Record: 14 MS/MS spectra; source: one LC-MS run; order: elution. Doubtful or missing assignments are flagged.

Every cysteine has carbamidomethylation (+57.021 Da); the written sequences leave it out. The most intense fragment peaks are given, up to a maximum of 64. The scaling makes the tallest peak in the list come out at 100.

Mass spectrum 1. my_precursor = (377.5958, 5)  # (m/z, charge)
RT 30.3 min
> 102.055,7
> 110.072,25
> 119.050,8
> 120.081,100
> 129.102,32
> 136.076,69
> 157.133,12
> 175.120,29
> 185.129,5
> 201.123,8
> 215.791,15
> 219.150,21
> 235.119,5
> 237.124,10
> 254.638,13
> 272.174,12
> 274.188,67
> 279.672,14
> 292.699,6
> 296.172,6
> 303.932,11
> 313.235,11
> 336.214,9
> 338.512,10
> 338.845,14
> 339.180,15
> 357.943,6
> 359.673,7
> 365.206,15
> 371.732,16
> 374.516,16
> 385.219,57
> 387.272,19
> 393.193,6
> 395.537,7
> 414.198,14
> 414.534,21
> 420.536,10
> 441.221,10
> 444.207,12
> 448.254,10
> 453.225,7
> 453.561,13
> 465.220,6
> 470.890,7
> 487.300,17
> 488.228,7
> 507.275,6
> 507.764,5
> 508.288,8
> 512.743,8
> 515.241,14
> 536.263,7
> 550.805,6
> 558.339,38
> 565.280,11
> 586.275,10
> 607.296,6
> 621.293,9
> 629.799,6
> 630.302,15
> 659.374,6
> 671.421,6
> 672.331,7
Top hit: RAHHTDKFSSQDSIVR (prob. 90%)
Modifications: none; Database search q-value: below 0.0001; Protein match: Protein-glutamine gamma-glutamyltransferase E (Tgm3, Q08189); Position in protein: 18-33; Stretches of unproven order: R1-H3, H4-D6, K7-D12
Ion assignments:
imm F: 120.081
y2: 274.188
y1: 175.120
imm H: 110.072
y3: 387.272
b3: 365.206
b12^3: 470.890
b6^2: 359.673
Likely interfering peptide: IRDPHGPFAACHK, 4+, precursor 377.19. Ions: b3 385.219, y3 444.207, y4 515.241, y5 586.275

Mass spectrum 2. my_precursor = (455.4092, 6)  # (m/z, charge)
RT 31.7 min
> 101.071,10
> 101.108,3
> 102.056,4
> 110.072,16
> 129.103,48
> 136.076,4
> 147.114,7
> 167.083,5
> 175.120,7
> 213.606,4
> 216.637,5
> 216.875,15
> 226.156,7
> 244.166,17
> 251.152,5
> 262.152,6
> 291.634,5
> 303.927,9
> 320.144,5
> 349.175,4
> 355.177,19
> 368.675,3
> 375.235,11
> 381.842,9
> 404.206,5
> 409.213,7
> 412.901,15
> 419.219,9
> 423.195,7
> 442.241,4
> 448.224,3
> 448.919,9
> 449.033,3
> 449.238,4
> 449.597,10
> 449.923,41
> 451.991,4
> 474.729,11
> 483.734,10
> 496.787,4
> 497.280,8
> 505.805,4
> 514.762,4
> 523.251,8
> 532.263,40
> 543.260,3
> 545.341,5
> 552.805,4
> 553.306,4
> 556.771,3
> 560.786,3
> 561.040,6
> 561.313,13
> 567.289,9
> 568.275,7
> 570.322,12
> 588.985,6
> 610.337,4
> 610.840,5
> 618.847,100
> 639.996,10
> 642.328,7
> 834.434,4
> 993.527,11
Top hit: RCHQGPVKPYQQGRPQHQGILSR (prob. 90%)
Modifications: only the fixed ones; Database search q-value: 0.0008; Protein match: Nuclear pore complex protein Nup153 (Nup153, E9Q3G8); Position in protein: 21-43; Stretches of unproven order: R1-Q4, V7-K8, Y10-Q16, H17-Q18, G19-I20
Ion assignments:
imm H: 110.072
y3: 375.235
imm Q: 101.071
b16^3: 639.996
y1: 175.120
y15^3: 588.985
y2: 262.152
y5: 545.341
b5^2: 320.144
b4^2: 291.634
imm Y: 136.076
y14^2: 834.434
b6^2: 368.675
imm K: 101.108

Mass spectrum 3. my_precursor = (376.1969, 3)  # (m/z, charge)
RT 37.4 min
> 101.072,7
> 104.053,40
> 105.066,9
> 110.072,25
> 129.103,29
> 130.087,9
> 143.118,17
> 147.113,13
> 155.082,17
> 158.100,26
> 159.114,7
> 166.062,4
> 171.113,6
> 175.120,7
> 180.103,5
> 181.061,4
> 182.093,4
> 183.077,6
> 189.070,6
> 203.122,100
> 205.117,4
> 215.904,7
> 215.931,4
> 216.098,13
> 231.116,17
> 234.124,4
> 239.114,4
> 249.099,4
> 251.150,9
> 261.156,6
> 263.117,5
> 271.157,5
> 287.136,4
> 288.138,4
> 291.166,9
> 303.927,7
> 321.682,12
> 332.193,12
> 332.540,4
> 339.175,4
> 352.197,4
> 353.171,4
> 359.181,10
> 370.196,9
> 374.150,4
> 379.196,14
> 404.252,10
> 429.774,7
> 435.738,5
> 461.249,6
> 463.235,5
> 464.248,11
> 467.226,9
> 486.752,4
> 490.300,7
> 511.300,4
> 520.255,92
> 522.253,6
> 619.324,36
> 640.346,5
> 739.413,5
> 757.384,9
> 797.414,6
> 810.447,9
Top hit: QAGLDTHLSGK (prob. 90%)
Modifications: none; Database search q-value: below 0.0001; Protein match: Transforming growth factor-beta-induced protein ig-h3 (Tgfbi, P82198); Position in protein: 397-407; Stretches of unproven order: Q1-A2, S9-G10
Ion assignments:
y1-H2O: 129.103
imm H: 110.072
y7^2: 379.196
y1: 147.113
y6^2: 321.682
y9^2: 464.248
y4: 404.252
b5-H2O: 467.226
precursor-H2O^3: 370.196
y1-NH3: 130.087
y7: 757.384
y3: 291.166
a1: 101.072
b2-NH3: 183.077
y8^2: 435.738
y5^2: 271.157
b3-H2O: 239.114
b7-H2O^2: 353.171
b4-H2O: 352.197
b2-H2O: 182.093
Likely interfering peptide: MVGMGQK, 2+, precursor 375.69. Ions: b2 231.116, b3 288.138, y3 332.193, y4 463.235, y5 520.255, y6 619.324

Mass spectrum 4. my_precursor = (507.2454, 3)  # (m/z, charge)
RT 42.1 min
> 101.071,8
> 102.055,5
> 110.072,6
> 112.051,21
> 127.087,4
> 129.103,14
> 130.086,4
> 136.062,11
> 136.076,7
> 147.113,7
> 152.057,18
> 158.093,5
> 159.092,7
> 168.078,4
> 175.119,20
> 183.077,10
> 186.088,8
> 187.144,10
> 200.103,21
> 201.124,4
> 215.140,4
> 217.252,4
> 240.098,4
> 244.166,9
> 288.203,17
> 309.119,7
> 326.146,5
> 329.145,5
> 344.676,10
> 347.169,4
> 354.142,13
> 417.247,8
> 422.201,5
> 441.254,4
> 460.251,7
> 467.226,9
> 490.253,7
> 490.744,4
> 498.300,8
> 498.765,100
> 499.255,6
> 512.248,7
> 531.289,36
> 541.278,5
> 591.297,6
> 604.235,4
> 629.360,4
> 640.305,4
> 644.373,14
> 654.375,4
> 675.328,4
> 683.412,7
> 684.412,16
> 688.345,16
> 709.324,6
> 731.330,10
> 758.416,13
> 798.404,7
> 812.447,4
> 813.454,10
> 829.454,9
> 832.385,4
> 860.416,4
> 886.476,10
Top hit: REGTGTETPMIGDR (prob. 90%)
Modifications: none; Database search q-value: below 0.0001; Protein match: Peptidyl-prolyl cis-trans isomerase FKBP4 (Fkbp4, P30416); Position in protein: 39-52; Stretches of unproven order: R1-E7, G12-D13
Ion assignments:
y1: 175.119
y6: 688.345
y6^2: 344.676
b7: 731.330
y4: 460.251
y5: 591.297
b3-NH3: 326.146
imm E: 102.055
y1-NH3: 158.093
b8: 832.385
y3: 347.169
Likely interfering peptide: QGANINEIR, 2+, precursor 507.77. Ions: b2 186.088, y2 288.203, y3 417.247, y4 531.289, y5 644.373, y6 758.416, y7 829.454, y8 886.476

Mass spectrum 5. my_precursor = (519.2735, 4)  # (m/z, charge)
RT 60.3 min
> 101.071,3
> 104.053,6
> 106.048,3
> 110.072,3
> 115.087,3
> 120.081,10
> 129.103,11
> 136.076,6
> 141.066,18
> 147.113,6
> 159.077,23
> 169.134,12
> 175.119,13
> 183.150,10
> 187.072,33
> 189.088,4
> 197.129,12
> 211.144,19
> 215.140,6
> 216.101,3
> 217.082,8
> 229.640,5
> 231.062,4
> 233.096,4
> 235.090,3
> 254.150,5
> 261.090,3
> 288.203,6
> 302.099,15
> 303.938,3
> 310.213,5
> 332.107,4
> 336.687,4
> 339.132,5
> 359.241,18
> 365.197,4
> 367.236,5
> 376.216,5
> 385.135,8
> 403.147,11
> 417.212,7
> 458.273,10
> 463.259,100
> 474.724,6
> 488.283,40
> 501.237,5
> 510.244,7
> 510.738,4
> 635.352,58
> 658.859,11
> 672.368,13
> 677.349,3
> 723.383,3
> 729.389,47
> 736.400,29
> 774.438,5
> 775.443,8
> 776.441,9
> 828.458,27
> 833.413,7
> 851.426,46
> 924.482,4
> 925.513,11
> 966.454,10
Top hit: VGVVQYSHKNEVEFPVSR (prob. 60%)
Ion assignments:
y14-H2O^2: 851.426
y1: 175.119
a2: 129.103
y4: 458.273
imm F: 120.081
imm Y: 136.076
y4^2: 229.640
imm Q: 101.071
imm H: 110.072
Likely interfering peptide: ADDTFEALR, 2+, precursor 519.25. Ions: b2 187.072, y2 288.203, b3 302.099, y3 359.241, b4 403.147, y4 488.283, y5 635.352, y6 736.400, y8 966.454

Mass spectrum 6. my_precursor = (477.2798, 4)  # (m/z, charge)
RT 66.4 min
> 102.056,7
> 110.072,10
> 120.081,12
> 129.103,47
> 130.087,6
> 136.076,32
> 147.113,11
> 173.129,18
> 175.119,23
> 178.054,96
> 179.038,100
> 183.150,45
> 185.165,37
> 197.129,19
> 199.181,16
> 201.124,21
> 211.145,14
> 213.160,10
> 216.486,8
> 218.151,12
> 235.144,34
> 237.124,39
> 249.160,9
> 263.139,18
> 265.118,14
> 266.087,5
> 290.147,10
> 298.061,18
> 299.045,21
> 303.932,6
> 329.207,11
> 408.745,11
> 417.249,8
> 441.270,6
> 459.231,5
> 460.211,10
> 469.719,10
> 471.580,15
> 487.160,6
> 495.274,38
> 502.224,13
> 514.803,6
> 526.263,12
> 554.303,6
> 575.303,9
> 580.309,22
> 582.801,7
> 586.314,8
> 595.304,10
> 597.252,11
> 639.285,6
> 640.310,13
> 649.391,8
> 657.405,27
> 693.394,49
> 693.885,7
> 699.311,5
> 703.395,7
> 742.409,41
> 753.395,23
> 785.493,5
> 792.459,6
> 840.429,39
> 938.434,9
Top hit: VIPLPCNDVIKPGTVKR (prob. 90%)
Modifications: only the fixed ones; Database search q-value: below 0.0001; Protein match: DnaJ homolog subfamily B member 5 (Dnajb5, O89114); Position in protein: 287-303; Stretches of unproven order: V1-I2, P3-L4, C6-K11, P12-K16
Ion assignments:
y13^2: 742.409
y13^3: 495.274
a2: 185.165
y6: 657.405
y1: 175.119
y6^2: 329.207
b2: 213.160
y12^2: 693.885
PCND internal: 487.160
PCNDVI internal: 699.311

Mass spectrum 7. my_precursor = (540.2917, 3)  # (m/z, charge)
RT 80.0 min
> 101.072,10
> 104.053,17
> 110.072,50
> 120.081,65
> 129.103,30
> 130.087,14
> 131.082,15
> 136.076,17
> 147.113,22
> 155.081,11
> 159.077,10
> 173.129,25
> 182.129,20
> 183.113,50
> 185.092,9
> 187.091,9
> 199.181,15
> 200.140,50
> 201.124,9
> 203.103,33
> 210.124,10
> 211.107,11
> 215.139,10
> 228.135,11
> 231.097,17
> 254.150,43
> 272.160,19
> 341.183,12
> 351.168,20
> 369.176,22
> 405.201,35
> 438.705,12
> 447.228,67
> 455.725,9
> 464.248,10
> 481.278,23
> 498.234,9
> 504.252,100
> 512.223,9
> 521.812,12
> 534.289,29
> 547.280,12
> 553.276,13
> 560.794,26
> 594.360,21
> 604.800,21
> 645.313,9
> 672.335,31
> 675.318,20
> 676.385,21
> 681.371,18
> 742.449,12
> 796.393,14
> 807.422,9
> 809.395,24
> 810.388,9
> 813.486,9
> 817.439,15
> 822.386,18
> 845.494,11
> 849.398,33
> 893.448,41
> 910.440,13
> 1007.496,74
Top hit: QVGTLIPTHGFSSFK (prob. 99%)
Modifications: none; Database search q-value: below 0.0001; Protein match: Soluble calcium-activated nucleotidase 1 (Cant1, Q8VCF1); Position in protein: 336-350; Stretches of unproven order: Q1-V2, G3-L5, G10-F14
Ion assignments:
y9^2: 504.252
y9: 1007.496
imm F: 120.081
imm H: 110.072
a2: 200.140
GTL-H2O internal: 254.150
y7^2: 405.201
y6: 672.335
y1-H2O: 129.103
precursor-H2O^3: 534.289
y10^2: 560.794
y7: 809.395
b5-H2O: 481.278
y1: 147.113
b4-NH3: 369.176
b6-H2O: 594.360
GTL internal: 272.160
GT-CO internal: 131.082
y1-NH3: 130.087
y8: 910.440
b2: 228.135
b2-NH3: 211.107
GT internal: 159.077
a1: 101.072
TL internal: 215.139
b2-H2O: 210.124
y8^2: 455.725

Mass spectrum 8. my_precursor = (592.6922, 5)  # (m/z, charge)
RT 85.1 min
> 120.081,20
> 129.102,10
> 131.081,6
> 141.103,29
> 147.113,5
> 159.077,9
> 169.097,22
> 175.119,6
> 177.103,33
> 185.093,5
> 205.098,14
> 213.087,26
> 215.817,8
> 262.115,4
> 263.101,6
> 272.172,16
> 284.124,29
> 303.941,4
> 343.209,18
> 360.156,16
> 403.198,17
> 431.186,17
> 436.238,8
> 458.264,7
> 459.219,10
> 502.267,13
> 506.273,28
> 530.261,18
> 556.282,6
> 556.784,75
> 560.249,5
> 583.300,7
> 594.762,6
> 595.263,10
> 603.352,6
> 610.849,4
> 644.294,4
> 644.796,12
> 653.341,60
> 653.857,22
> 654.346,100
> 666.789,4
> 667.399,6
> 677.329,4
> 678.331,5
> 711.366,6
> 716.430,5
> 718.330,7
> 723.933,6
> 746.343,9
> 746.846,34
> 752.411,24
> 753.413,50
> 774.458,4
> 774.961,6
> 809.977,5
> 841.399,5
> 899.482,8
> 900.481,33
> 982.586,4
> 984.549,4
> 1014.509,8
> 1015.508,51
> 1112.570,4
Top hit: IAQNDHDLGDTSTVADPSVINHLFSHR (prob. 60%)
Ion assignments:
y11^2: 653.857
imm F: 120.081
y11^3: 436.238
y12^2: 711.366
y1: 175.119
Likely interfering peptide: APDFVFYAPR, 2+, precursor 591.80. Ions: b2 169.097, y2 272.172, b3 284.124, y3 343.209, y4 506.273, b5 530.261, y5 653.341, b6 677.329, y6 752.411, y7 899.482, y8 1014.509

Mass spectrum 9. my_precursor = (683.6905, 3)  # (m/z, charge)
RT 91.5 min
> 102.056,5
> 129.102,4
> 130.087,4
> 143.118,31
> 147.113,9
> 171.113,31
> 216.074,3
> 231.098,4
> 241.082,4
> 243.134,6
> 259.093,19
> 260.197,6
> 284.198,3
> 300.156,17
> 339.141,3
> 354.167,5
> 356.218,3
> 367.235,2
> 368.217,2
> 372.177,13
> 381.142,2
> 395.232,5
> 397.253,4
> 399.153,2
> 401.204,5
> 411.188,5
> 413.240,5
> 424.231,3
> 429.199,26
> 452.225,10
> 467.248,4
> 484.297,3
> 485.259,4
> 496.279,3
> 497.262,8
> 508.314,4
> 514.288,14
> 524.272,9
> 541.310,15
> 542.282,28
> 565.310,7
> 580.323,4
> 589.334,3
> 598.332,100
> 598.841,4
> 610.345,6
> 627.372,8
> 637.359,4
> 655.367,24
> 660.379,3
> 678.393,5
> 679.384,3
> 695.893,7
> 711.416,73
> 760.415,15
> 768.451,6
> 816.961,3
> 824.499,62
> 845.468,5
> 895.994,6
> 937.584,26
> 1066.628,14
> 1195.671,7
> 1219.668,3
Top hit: EETGIEASQLTIIEGFRR (prob. 90%)
Modifications: none; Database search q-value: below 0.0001; Protein match: Bis(5'-nucleosyl)-tetraphosphatase [asymmetrical] (Nudt2, P56380); Position in protein: 61-78; Stretches of unproven order: S8-R18
Ion assignments:
b2: 259.093
y13^2: 760.415
y12^2: 695.893
y16^2: 895.994
a1: 102.056
y15^2: 845.468
b2-H2O: 241.082
a2: 231.098
y11^2: 660.379
y14^2: 816.961
b4-H2O: 399.153
Likely interfering peptide: GLEELLIGGSHLK, 2+, precursor 683.39. Ions: y1 147.113, b2 171.113, y2 260.197, b3 300.156, b4 429.199, y5 541.310, b5 542.282, y6 598.332, b6 655.367, y7 711.416, b7 768.451, y8 824.499, y9 937.584, y10 1066.628, y11 1195.671, b12 1219.668

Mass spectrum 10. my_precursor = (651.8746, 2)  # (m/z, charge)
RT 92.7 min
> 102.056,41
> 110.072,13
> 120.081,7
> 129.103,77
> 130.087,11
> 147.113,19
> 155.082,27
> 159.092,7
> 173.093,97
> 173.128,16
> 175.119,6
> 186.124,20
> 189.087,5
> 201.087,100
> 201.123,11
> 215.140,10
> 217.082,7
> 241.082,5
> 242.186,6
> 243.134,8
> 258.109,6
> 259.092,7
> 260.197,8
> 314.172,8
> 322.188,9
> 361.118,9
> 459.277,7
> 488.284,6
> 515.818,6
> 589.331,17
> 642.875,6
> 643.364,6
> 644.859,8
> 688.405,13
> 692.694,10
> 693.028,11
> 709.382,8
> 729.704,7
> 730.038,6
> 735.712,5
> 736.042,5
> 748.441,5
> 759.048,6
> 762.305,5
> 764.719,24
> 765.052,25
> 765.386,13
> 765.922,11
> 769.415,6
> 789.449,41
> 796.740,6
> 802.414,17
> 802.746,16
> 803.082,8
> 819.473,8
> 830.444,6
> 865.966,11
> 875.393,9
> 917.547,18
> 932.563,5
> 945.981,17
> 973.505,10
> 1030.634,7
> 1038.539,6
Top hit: QEILAINQVFK (prob. 90%)
Modifications: none; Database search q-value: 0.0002; Protein match: Pyrethroid hydrolase Ces2a (Ces2a, Q8QZR3); Position in protein: 297-307; Stretches of unproven order: Q1-E2, I6-F10
Ion assignments:
y1-H2O: 129.103
imm E: 102.056
y1: 147.113
y1-NH3: 130.087
y7: 819.473
imm F: 120.081
precursor-H2O^2: 642.875
b2: 258.109
precursor-NH3^2: 643.364
y8: 932.563
b2-NH3: 241.082
y6: 748.441

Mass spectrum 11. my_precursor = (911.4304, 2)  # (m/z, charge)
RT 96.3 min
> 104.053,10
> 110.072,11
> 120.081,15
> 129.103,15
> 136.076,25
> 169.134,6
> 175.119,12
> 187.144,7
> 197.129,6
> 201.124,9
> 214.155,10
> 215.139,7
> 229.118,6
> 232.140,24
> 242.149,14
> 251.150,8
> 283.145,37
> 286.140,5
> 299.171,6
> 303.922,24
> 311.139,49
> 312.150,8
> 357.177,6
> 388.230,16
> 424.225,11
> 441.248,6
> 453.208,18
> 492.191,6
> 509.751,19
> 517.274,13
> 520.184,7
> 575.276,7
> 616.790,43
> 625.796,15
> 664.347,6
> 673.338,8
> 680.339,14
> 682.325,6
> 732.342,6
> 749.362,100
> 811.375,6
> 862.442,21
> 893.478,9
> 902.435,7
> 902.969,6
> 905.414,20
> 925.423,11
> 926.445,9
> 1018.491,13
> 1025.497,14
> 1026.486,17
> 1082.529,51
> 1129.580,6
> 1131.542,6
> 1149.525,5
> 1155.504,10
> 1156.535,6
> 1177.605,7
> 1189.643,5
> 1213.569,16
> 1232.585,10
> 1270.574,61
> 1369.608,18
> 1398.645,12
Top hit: YFLQGMGYIPSASMTR (prob. 90%)
Modifications: none; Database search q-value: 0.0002; Protein match: Protein NDRG3 (Ndrg3, Q9QYF9); Position in protein: 308-323; Stretches of unproven order: Y1-F2, P10-T15
Ion assignments:
y7: 749.362
y12: 1270.574
y10: 1082.529
b2: 311.139
a2: 283.145
imm Y: 136.076
y8: 862.442
y11: 1213.569
imm F: 120.081
LQ internal: 242.149
y9: 1025.497
y1: 175.119
y13: 1398.645
b3: 424.225
imm M: 104.053
LQ-CO internal: 214.155
precursor-H2O^2: 902.435
LQG internal: 299.171
y7-NH3: 732.342
Likely interfering peptide: HAHLTDTEIMTLVDETNMYEGVGR, 3+, precursor 911.43. Ions: y2 232.140, y4 388.230, y5 517.274, y6 680.339, y7 811.375, b8 905.414, y8 925.423, b9 1018.491, y10 1155.504, y12 1369.608

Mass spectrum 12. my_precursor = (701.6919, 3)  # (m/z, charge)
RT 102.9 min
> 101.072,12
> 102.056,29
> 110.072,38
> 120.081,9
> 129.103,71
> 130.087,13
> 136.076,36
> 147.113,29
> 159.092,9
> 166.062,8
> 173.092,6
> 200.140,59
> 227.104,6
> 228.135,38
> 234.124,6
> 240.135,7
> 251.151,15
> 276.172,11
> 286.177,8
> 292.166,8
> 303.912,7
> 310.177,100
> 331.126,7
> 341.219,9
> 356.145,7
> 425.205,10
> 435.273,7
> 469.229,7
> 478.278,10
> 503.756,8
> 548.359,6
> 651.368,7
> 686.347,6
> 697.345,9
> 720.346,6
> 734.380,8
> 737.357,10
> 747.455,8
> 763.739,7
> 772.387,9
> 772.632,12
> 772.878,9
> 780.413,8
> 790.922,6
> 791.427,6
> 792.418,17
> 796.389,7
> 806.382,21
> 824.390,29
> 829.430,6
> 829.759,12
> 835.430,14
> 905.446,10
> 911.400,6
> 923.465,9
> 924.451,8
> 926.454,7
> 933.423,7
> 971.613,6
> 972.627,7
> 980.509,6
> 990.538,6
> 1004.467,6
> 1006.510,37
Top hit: KFVDVMTEYNEAQILFR (prob. 90%)
Modifications: none; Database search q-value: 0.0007; Protein match: Syntaxin-2 (Stx2, Q00262); Position in protein: 126-142; Stretches of unproven order: K1-F2, V3-Y9, N10-E11, A12-Q13, L15-R17
Ion assignments:
imm Y: 136.076
imm E: 102.056
imm Q: 101.072
b2: 276.172
y15-H2O^2: 905.446
imm F: 120.081
y6: 747.455
y3: 435.273
y4: 548.359
y8: 990.538

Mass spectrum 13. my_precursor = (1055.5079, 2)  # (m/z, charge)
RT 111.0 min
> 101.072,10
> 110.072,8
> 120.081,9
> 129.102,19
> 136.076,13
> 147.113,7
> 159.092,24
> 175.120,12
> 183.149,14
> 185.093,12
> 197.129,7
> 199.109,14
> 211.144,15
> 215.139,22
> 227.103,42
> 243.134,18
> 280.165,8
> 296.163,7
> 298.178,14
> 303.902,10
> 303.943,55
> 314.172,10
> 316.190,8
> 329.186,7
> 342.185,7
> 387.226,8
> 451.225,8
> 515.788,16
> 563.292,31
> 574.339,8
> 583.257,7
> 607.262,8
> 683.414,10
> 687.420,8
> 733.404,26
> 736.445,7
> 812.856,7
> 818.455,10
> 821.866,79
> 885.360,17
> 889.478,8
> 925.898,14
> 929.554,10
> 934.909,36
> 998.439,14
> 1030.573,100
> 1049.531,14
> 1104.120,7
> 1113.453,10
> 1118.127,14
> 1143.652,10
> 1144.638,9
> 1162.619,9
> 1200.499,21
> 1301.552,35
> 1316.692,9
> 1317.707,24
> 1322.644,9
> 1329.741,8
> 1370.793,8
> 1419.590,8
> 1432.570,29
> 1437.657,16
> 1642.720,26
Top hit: ALSSSNIDCLCAMINLATR (prob. 90%)
Modifications: only the fixed ones; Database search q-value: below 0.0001; Protein match: Conserved oligomeric Golgi complex subunit 4 (Cog4, Q8R1U1); Position in protein: 465-483; Stretches of unproven order: A1-I7, N15-T18
Ion assignments:
y12: 1437.657
y9: 1049.531
y1: 175.120
y7: 818.455
y10: 1162.619
y11: 1322.644
y6: 687.420
y8: 889.478
y5: 574.339

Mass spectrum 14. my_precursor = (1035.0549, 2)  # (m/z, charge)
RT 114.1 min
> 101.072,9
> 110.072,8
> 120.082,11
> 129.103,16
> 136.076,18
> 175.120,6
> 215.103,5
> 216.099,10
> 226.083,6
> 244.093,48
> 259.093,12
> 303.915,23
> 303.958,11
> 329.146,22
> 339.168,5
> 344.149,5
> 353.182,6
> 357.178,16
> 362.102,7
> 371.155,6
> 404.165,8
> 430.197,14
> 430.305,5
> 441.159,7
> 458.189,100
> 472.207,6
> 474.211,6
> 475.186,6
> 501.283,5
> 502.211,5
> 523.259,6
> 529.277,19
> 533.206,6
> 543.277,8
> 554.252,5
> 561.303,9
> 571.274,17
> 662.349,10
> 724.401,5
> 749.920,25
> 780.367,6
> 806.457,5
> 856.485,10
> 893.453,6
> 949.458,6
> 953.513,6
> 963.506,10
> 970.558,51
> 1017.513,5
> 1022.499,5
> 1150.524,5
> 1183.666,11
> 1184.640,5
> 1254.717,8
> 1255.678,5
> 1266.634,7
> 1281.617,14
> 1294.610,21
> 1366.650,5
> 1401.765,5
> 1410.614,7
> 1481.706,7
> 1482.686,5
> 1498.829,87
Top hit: DVNEIPFANVPNISELVAK (prob. 99%)
Modifications: none; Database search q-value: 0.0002; Protein match: Protein mono-ADP-ribosyltransferase PARP4 (Parp4, E9PYK3); Position in protein: 1175-1193; Stretches of unproven order: D1-V2, N9-V10, P11-E15, L16-K19
Ion assignments:
b4: 458.189
y14: 1498.829
y9: 970.558
NE internal: 244.093
y14^2: 749.920
b3: 329.146
PFANV internal: 529.277
b5: 571.274
y1-H2O: 129.103
NEI internal: 357.178
a4: 430.197
y11: 1183.666
imm F: 120.082
y8-NH3: 856.485
NE-CO internal: 216.099
y12: 1254.717
a5: 543.277
b4-NH3: 441.159
NE-H2O internal: 226.083
b5-NH3: 554.252
y4: 430.305
y13: 1401.765
y15^2: 806.457
b2: 215.103
NEI-H2O internal: 339.168

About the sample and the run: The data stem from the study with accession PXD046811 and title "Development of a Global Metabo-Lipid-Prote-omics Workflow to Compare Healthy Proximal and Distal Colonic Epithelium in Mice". Organism(s): Mus musculus. Proximal and distal colonic epithelium of healthy wild-type mice were compared using a combined metabolomics, lipidomics and proteomics workflow. Each colon region was sampled from four mice in three biopsies each. The proteomics data are label-free. MTBE/MeOH/NH4Cl extraction; protein pellet lysed in urea, reduced, alkylated, trypsin digested, C18 desalted; nanoLC Q Exactive HF-X, DDA, positive mode. Experimental condition: genotype: wild type; health: healthy. Proteolysis was carried out with trypsin. Instrument = Q Exactive HF-X; fragmentation = HCD.